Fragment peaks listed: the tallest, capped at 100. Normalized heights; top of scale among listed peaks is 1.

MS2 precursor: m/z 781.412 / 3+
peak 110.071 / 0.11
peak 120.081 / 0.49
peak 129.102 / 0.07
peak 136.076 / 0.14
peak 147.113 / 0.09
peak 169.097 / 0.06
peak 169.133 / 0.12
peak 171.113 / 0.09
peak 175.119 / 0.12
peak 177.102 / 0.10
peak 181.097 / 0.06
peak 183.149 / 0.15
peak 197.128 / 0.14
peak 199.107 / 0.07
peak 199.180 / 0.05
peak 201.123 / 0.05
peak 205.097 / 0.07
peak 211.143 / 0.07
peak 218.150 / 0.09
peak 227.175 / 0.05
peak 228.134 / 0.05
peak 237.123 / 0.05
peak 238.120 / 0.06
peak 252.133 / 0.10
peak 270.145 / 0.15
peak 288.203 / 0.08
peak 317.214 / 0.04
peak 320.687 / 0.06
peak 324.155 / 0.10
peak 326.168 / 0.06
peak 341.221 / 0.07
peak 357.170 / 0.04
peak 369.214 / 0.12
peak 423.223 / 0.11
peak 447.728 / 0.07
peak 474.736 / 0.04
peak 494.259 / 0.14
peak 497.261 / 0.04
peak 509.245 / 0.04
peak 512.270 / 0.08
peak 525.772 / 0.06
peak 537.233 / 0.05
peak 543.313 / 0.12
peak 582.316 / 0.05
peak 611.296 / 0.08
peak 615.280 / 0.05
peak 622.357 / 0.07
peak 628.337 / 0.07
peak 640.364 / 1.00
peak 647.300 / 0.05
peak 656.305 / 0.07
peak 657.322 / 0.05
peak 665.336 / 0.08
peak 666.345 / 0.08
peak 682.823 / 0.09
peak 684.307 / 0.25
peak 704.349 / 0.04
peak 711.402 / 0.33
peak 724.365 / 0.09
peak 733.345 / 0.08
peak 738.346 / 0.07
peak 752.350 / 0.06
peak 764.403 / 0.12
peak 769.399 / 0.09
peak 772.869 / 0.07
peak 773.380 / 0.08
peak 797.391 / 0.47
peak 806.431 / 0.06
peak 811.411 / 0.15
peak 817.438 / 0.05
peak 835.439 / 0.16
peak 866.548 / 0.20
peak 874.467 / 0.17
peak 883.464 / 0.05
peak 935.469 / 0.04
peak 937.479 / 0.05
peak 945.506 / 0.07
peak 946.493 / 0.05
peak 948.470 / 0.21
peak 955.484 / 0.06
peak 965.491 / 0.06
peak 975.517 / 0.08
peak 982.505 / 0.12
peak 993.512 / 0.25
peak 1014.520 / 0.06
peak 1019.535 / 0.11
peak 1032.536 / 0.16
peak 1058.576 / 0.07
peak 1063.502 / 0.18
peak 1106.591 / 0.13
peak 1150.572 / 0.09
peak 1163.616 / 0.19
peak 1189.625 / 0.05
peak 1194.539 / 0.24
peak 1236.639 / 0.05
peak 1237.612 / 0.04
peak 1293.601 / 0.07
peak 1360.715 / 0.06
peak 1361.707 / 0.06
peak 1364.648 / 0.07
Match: LNDGHFIPVLGFGTYAPPEVAK
Probability correct: 0.99
Other contenders: none found
Modifications: none; Molecular formula: C111H164N26O30; Explained intensity: 58%; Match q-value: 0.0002
Fragment annotation: 110.071 is H immonium, 120.081 is F immonium, 129.102 is y1-H2O, 136.076 is Y immonium, 147.113 is y1, 169.097 is internal AP, 169.133 is internal PV-CO, 171.113 is internal LG, 177.102 is internal GF-CO, 183.149 is internal IP-CO, 197.128 is internal PV, 201.123 is y2-NH3, 205.097 is internal GF, 211.143 is internal IP, 218.150 is y2, 228.134 is b2, 317.214 is y3, 320.687 is y6(2+), 324.155 is internal PPE, 326.168 is internal PEV, 423.223 is internal PPEV, 447.728 is b8(2+), 494.259 is internal PPEVA, 497.261 is b9(2+), 509.245 is a5, 537.233 is b5, 543.313 is y5, 582.316 is b11(2+), 622.357 is y6-H2O, 640.364 is y6, 666.345 is y13-H2O(2+), 684.307 is b6, 711.402 is y7, 764.403 is y15-H2O(2+), 769.399 is a7, 797.391 is b7, 874.467 is y8, 975.517 is y9, 993.512 is b9, 1014.520 is y10-H2O, 1032.536 is y10, 1106.591 is b10, 1163.616 is b11, 1236.639 is y12

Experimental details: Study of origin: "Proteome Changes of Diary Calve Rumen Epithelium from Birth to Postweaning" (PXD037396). Sample source (organism): Bos taurus. The sample: strain: Holstein; material: rumen epithelium. The protein sample was treated with trypsin for digestion. The spectra come from Q Exactive HF, and fragmentation was by HCD.